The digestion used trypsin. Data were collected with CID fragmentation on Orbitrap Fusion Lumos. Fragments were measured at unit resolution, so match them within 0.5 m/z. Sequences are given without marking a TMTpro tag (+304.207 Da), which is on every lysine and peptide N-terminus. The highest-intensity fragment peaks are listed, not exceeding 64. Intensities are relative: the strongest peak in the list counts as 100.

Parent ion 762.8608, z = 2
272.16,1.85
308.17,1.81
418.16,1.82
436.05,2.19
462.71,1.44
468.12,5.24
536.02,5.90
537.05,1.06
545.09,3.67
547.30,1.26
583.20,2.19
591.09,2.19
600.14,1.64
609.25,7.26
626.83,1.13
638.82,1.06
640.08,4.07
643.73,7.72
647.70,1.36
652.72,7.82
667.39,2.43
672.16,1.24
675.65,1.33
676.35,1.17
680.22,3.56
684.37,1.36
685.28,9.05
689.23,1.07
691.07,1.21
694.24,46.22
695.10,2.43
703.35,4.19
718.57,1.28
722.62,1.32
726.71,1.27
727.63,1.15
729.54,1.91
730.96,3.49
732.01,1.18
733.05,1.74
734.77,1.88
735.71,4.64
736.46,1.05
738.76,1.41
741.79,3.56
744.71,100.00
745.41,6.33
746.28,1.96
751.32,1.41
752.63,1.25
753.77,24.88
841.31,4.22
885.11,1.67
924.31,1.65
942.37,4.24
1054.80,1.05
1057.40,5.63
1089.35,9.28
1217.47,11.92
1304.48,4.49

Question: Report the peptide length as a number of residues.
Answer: Length: 12 residues.

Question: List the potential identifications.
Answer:
1. YGDGGSTFQSTT, 0.99

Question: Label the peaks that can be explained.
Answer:
ion	m/z
y4	436.05
b1	468.12
y5	583.20
b3	640.08
b4-17	680.22
prec-18^2	753.77
b6	841.31
b7	942.37
y11	1057.40
b8	1089.35
b9	1217.47
b10	1304.48

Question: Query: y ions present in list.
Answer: y4, y5 and y11.

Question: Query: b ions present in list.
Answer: b1, b3, b6, b7, b8, b9 and b10.

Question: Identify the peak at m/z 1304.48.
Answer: m/z: 1304.48 | Ion: b10 | Description: the first 10 residues (YGDGGSTFQS), charge 1+

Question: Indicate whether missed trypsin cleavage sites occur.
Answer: There are none.